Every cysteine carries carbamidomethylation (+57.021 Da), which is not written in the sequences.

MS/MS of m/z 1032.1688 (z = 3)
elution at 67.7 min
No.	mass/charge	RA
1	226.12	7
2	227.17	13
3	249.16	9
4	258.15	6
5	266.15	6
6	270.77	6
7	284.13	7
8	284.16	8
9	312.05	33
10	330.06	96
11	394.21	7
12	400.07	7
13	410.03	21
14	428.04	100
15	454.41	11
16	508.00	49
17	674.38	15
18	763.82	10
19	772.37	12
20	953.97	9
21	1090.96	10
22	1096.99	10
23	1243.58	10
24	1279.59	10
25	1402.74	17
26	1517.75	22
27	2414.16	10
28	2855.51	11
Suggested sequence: LIAGPSVYICDECVDLCNDIIREEIK (60%)
Neutral mass: 3093.485 Da
Fragment ions: 227.17 -> b2 | 674.38 -> y5 | 1402.74 -> y11 | 1517.75 -> y12

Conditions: Proteins were proteolysed with trypsin.